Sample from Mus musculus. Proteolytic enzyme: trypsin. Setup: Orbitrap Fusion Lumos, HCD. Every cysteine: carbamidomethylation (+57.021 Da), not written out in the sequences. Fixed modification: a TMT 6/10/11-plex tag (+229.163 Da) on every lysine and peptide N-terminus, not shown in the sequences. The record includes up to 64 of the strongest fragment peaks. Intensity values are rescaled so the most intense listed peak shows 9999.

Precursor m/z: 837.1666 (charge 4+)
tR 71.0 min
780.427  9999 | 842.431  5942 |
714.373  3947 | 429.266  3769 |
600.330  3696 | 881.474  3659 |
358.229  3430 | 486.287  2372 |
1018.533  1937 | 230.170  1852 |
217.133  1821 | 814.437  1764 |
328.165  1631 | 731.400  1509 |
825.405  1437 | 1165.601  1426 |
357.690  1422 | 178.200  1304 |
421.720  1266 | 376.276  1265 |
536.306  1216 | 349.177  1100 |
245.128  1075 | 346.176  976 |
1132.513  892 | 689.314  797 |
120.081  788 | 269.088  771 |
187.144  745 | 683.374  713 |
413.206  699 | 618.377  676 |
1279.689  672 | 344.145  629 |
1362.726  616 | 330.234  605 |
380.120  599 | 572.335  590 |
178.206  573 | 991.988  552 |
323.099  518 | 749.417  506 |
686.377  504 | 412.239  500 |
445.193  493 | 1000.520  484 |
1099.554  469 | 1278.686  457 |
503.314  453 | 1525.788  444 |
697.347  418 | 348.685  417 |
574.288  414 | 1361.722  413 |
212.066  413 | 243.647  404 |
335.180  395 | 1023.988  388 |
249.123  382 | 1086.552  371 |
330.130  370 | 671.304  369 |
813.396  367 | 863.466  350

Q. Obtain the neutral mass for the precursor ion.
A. The value is 3344.637 Da, the product of (m/z − 1.00728) and 4.

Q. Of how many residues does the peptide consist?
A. 24 residues in total.

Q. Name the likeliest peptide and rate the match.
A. QAGNNQPFTLDDVQYM[Oxidation]IFHTPFCK [firm]

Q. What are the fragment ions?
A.
* 120.081 = immonium F
* 217.133 = internal PF-CO
* 230.170 = whole tag
* 245.128 = internal PF
* 249.123 = internal FT
* 328.165 = internal PFT-H2O
* 330.130 = internal DDV
* 330.234 = a1
* 344.145 = internal LDD
* 346.176 = internal PFT
* 358.229 = b1
* 376.276 = y1
* 412.239 = b2-NH3
* 429.266 = b2
* 445.193 = internal TLDD
* 486.287 = b3
* 536.306 = y2
* 572.335 = a4
* 574.288 = internal PFTLD
* 600.330 = b4
* 683.374 = y3
* 686.377 = a5
* 689.314 = internal PFTLDD
* 697.347 = b5-NH3
* 714.373 = b5
* 780.427 = y4
* 814.437 = a6
* 825.405 = b6-NH3
* 842.431 = b6
* 863.466 = y5-H2O
* 881.474 = y5
* 1000.520 = y6-H2O
* 1018.533 = y6
* 1086.552 = b8
* 1165.601 = y7
* 1278.686 = y8
* 1279.689 = y8 13C
* 1361.722 = y9-CH4SO
* 1362.726 = y9-CH4SO 13C